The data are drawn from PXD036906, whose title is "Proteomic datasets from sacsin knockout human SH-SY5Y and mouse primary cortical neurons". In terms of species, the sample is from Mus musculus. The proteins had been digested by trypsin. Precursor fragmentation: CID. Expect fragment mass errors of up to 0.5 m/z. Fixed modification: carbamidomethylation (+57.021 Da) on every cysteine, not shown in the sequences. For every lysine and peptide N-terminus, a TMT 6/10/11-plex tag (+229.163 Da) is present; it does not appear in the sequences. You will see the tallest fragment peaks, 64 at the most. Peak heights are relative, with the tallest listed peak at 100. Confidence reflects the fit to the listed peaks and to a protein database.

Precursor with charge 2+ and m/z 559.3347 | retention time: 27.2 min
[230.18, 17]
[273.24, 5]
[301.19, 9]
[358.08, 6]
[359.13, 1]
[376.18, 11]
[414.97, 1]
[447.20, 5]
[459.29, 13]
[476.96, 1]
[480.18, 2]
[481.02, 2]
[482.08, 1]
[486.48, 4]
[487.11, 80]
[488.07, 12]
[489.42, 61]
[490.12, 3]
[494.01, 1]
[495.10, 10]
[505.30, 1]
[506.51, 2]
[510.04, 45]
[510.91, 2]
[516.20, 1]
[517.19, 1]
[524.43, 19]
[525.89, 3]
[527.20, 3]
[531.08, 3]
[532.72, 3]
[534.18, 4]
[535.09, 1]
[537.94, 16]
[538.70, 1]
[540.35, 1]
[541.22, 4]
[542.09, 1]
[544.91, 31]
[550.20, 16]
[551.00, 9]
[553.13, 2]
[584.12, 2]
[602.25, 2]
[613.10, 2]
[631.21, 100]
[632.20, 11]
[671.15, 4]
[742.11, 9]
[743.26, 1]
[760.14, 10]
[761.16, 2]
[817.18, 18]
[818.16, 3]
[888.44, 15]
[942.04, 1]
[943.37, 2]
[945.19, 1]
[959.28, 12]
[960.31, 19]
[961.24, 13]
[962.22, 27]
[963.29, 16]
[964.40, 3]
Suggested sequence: AGEPSAK [secure, 99%]
Backbone bonds with an ion: 6 of 6
Order not shown by the fragments: none
Peaks accounted for: 376.18 = y1 +K, 447.20 = y2 +A, 534.18 = y3 +S, 631.21 = y4 +P, 760.14 = y5 +E, 817.18 = y6 +G, 301.19 = b1 +A, 487.11 = b3 +GE, 671.15 = b5 +PS, 742.11 = b6 +A, 273.24 = a1, 459.29 = a3, 550.20 = parent-H2O²⁺, 488.07 = b3+i, 535.09 = y3+i, 632.20 = y4+i, 761.16 = y5+i, 818.16 = y6+i